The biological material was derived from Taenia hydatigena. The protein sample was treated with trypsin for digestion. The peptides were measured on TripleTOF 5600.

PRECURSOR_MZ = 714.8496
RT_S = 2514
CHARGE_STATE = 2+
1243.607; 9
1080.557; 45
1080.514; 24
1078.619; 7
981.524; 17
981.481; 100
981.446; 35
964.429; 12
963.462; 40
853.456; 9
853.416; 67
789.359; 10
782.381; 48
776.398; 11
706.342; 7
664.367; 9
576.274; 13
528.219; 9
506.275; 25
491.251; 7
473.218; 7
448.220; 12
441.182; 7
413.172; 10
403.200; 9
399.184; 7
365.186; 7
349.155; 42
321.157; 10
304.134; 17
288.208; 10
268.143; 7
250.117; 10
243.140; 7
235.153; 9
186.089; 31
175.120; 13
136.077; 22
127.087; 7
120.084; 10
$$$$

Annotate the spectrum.
136.077 [imm Y]; 175.120 [y1]; 186.089 [b2]; 288.208 [y2]; 321.157 [a3]; 349.155 [b3]; 448.220 [b4]; 491.251 [y8^2]; 506.275 [y4]; 576.274 [b5]; 706.342 [parent-NH3^2]; 782.381 [y6]; 853.416 [y7]; 963.462 [y8-H2O]; 981.481 [y8]; 1080.557 [y9]; 1243.607 [y10]

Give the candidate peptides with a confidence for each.
ANYVQAFESMLR (0.99)